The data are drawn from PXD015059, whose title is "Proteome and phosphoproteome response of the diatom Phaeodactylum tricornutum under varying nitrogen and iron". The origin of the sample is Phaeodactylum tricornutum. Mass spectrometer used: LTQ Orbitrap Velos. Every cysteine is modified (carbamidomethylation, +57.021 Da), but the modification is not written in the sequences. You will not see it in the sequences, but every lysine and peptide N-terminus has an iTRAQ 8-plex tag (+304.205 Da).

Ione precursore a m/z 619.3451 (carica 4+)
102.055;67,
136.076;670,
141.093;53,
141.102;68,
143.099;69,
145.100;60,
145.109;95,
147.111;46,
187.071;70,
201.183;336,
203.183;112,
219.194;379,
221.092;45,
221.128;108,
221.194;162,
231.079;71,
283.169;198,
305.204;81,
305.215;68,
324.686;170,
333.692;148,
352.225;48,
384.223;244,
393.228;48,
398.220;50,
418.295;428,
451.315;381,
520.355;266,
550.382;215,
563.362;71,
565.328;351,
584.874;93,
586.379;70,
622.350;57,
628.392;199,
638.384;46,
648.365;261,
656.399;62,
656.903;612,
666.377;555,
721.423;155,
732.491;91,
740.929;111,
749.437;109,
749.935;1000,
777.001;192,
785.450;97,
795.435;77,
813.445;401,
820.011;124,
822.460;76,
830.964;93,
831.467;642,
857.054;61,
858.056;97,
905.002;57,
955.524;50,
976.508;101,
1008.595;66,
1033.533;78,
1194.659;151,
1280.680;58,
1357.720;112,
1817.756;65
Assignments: 451.315: y1, 550.382: y2, 520.355: y4 2+, 584.874: y5 2+, 628.392: y6 2+, 656.903: y7 2+, 721.423: y8 2+, 749.935: y9 2+, 831.467: y10 2+, 905.002: y11 2+, 955.524: y12 2+, 418.295: b1, 565.328: b2, 666.377: b3, 813.445: b4, 976.508: b5, 1033.533: b6, 740.929: y9-H2O 2+, 822.460: y10-H2O 2+, 648.365: b3-H2O, 749.437: b4-CH4SO, 795.435: b4-H2O, 638.384: a3, 785.450: a4, 187.071: int GE, 221.092: int YG, 102.055: imm(E), 136.076: imm(Y), 305.215: tag ion
Plausible peptides:
1. LM(+15.99)TFYGEGSEGKVK (prob. 99%)
Share of listed intensity explained: 65% | Backbone bonds with an ion: 12 of 13 | Measured neutral mass: 2473.351 Da | Order not shown by the fragments: G11-K12